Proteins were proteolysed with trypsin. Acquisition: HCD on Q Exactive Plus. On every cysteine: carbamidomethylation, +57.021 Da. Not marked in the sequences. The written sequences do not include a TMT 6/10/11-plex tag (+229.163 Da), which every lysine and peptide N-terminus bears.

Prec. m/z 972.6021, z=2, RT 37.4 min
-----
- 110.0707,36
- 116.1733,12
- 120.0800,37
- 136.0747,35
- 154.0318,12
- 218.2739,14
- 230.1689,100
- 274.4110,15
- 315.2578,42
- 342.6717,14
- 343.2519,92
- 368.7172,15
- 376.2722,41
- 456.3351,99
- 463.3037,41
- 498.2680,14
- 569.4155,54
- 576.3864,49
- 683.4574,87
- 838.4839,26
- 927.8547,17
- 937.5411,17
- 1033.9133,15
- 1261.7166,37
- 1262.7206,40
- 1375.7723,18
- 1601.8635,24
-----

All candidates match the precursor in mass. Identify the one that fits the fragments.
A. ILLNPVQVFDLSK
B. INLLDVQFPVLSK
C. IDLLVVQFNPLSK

The answer is A. The b and y ion matches total 11 for A, 6 for B and 4 for C.

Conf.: 0.99
Peak assignments: 120.0800 imm(F), 230.1689 cleaved tag, 315.2578 a1, 343.2519 b1, 376.2722 y1, 456.3351 b2, 463.3037 y2, 569.4155 b3, 576.3864 y3, 683.4574 b4, 838.4839 y5, 937.5411 y6, 1261.7166 y9, 1262.7206 y9 iso1, 1375.7723 y10